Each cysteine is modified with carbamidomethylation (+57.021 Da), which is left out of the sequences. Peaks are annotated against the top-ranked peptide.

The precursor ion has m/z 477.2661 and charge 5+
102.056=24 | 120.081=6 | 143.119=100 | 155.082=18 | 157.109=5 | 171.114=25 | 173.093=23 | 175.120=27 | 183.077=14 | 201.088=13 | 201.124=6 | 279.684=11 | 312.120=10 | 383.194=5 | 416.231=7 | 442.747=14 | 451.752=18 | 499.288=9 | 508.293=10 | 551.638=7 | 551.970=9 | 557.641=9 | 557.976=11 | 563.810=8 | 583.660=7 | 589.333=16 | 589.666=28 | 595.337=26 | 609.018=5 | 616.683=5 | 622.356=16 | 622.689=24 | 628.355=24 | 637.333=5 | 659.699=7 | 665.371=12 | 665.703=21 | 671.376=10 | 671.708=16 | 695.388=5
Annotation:
175.120: y(1)+ +R
279.684: y(4)++ +RAR
416.231: y(7)++ +ASD
451.752: y(8)++ +A
508.293: y(9)++ +L
637.333: y(11)++ +EE
557.641: y(14)+++ +RLQ
595.337: y(15)+++ +L
628.355: y(16)+++ +V
671.376: y(17)+++ +E
171.114: b(2)+ +GL
157.109: y(1)-H2O+
442.747: y(8)-H2O++
499.288: y(9)-H2O++
563.810: y(10)-H2O++
143.119: a(2)+
173.093: int(EA-CO)
183.077: int(EA-H2O)
201.088: int(EA)
102.056: immonium E
557.976: y(14)+++ isotope
671.708: y(17)+++ isotope
First choice: GLEAEVLRLQEELAASDRARR (prob. 99%)
PTMs: none
Calculated mass: 2381.2775 Da
Precursor mass error: +7.0 ppm
Share of listed intensity explained: 66%
Bonds covered: 11 of 20
From protein: Myosin-14 (MYH14, Q7Z406)
Location: 1701-1721
Residues whose order the peaks leave open: G1-L2, E3-A4, R8-Q10, A15-D17, R18-R20

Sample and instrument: Organism(s): Homo sapiens. The sample: method: Q Exactive, LC-MS/MS. The proteins underwent trypsin digestion. Fragmented using HCD.